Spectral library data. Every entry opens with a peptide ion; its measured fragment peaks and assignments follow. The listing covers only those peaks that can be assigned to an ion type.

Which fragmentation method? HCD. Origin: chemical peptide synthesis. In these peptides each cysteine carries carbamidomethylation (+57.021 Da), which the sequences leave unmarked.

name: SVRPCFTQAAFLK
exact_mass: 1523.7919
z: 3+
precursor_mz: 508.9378
peaks:
  - [120.081, 52, "immonium F"]
  - [147.113, 17, "y(1)"]
  - [159.113, 41, "a(2)"]
  - [187.108, 16, "b(2)"]
  - [230.114, 8, "internal TQ"]
  - [260.197, 13, "y(2)"]
  - [290.149, 10, "internal AAF"]
  - [300.650, 17, "b(5)^2"]
  - [343.208, 23, "b(3)"]
  - [374.184, 18, "b(6)^2"]
  - [389.726, 10, "y(7)^2"]
  - [407.264, 16, "y(3)"]
  - [415.702, 33, "b(7)-H2O^2"]
  - [424.707, 75, "b(7)^2"]
  - [478.302, 35, "y(4)"]
  - [479.733, 15, "b(8)-H2O^2"]
  - [488.735, 13, "b(8)^2"]
  - [502.934, 100, "parent-H2O^3"]
  - [524.253, 12, "b(9)^2"]
  - [549.339, 95, "y(5)"]
  - [591.799, 11, "y(10)^2"]
  - [600.292, 67, "b(5)"]
  - [660.371, 33, "y(6)-NH3"]
  - [669.852, 67, "y(11)^2"]
  - [677.398, 83, "y(6)"]
  - [747.360, 55, "b(6)"]
  - [778.445, 42, "y(7)"]
  - [830.400, 9, "b(7)-H2O"]
  - [848.408, 22, "b(7)"]
Chance of being right: 0.99

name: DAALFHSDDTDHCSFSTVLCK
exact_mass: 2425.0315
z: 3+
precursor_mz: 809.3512
peaks:
  - [110.071, 25, "immonium H"]
  - [147.111, 18, "y(1)"]
  - [187.071, 27, "b(2)"]
  - [258.108, 82, "b(3)"]
  - [307.142, 42, "y(2)"]
  - [371.191, 32, "b(4)"]
  - [420.222, 18, "y(3)"]
  - [619.783, 38, "y(10)^2"]
  - [655.323, 18, "b(6)"]
  - [663.269, 28, "b(12)^2"]
  - [677.294, 13, "y(11)^2"]
  - [707.374, 17, "y(6)"]
  - [723.651, 35, "y(18)^3"]
  - [727.816, 35, "y(12)^2"]
  - [743.287, 20, "b(13)^2"]
  - [747.324, 41, "y(19)^3"]
  - [803.346, 82, "parent-H2O^3"]
  - [842.837, 17, "y(14)^2"]
  - [886.366, 65, "y(15)^2"]
  - [941.463, 29, "y(8)"]
  - [945.370, 40, "b(17)-H2O^2"]
  - [954.370, 20, "b(17)^2"]
  - [954.895, 100, "y(16)^2"]
  - [972.392, 17, "b(9)"]
  - [994.897, 32, "b(18)-H2O^2"]
  - [1003.899, 31, "b(18)^2"]
  - [1028.428, 99, "y(17)^2"]
  - [1060.433, 36, "b(19)^2"]
  - [1084.967, 15, "y(18)^2"]
  - [1085.460, 33, "y(18)^2 M+1"]
  - [1101.496, 39, "y(9)"]
  - [1188.467, 26, "b(11)"]
Chance of being right: 0.99